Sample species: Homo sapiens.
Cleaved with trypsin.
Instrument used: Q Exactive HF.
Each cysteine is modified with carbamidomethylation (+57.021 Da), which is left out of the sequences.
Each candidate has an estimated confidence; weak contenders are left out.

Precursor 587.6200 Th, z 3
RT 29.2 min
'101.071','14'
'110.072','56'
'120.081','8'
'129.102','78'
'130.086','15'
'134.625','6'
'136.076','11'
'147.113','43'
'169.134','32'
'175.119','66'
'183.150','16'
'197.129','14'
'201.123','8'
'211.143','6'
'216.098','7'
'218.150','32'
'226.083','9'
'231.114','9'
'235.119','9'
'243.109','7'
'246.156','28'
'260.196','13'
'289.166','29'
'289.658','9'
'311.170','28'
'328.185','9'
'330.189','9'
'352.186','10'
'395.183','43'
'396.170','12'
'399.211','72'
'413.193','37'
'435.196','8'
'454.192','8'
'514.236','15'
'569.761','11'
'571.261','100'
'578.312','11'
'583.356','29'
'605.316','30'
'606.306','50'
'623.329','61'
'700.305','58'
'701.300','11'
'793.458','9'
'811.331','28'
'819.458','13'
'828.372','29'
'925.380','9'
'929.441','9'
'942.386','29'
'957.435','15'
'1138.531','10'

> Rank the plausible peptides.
{"QFHPLPVNQEGDSHR": 0.99}

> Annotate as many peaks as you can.
175.119 is y1, 399.211 is y3, 514.236 is y4, 571.261 is y5, 700.305 is y6, 828.372 is y7, 942.386 is y8, 1138.531 is y10, 569.761 is y10++, 413.193 is b3, 623.329 is b5, 819.458 is b7, 811.331 is y7-NH3, 925.380 is y8-NH3, 395.183 is b3-H2O, 396.170 is b3-NH3, 605.316 is b5-H2O, 606.306 is b5-NH3, 352.186 is b6-NH3++, 101.071 is a1, 169.134 is internal-PV-CO, 183.150 is internal-PL-CO, 197.129 is internal-PV, 211.143 is internal-PL, 235.119 is internal-HP, 243.109 is internal-NQ, 311.170 is internal-PVN, 110.072 is imm(H), 120.081 is imm(F)

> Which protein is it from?
FGGY carbohydrate kinase domain-containing protein (FGGY, Q96C11), residues 95 to 109.

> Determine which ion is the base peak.
What appears at m/z 571.261 is y5, namely the last 5 residues (GDSHR), charge 1+.

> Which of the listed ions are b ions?
b3, b5 and b7.